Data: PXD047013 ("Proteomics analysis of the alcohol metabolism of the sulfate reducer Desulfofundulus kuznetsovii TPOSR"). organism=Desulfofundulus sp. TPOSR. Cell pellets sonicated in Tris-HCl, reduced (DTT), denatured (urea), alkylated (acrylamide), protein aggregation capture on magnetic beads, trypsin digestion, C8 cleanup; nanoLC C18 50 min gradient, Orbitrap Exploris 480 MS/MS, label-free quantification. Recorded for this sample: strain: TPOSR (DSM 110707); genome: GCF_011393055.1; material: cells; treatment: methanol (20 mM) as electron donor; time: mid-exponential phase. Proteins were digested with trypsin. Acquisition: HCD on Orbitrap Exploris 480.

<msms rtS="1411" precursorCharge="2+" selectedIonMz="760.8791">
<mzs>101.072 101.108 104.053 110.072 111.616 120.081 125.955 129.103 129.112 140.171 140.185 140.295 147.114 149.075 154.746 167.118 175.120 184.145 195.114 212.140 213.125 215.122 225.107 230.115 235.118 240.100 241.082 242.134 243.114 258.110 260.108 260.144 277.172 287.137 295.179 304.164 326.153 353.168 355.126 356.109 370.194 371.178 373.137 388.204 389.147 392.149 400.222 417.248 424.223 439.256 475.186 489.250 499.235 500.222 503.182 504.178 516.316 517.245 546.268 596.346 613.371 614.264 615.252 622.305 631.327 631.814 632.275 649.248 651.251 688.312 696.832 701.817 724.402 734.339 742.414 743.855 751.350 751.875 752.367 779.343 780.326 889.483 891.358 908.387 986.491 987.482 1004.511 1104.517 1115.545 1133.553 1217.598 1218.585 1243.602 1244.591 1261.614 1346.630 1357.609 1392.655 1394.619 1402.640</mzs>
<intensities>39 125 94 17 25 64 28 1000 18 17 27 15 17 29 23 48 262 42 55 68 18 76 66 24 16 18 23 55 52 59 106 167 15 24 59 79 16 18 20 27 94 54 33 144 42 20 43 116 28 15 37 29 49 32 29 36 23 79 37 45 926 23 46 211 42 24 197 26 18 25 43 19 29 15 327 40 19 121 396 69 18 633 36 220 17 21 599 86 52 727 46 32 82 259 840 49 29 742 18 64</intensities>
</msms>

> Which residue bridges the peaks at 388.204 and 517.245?
That is a gap of 129.041, so it matches glutamate (E) (residue mass 129.043).

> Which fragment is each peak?
y1	175.120
y2	304.164
y3	417.248
y4	516.316
y5	613.371
y6	742.414
y7	889.483
y8	1004.511
y9	1133.553
y10	1261.614
y11	1392.655
y11++	696.832
b2	260.144
b3	388.204
b4	517.245
b5	632.275
b6	779.343
b7	908.387
b9	1104.517
b10	1217.598
b11	1346.630
y2-NH3	287.137
y3-NH3	400.222
y5-NH3	596.346
y6-H2O	724.402
y8-H2O	986.491
y8-NH3	987.482
y9-H2O	1115.545
y10-H2O	1243.602
y10-NH3	1244.591
y10-H2O++	622.305
y11-NH3++	688.312
b2-H2O	242.134
b3-H2O	370.194
b3-NH3	371.178
b4-H2O	499.235
b4-NH3	500.222
b5-H2O	614.264
b5-NH3	615.252
b7-NH3	891.358
a1	101.108
a4	489.250
a6	751.350
prec-H2O++	751.875
prec-NH3++	752.367
internal-QE-CO	230.115
internal-QE-H2O	240.100
internal-QE	258.110
internal-MQ	260.108
internal-QED-H2O	355.126
internal-QED	373.137
internal-EDF	392.149
internal-EPVL	439.256
internal-MQED	504.178
imm. Q	101.072
imm. M	104.053
imm. F	120.081

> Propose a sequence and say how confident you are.
1) KMQEDFEPVLER, firm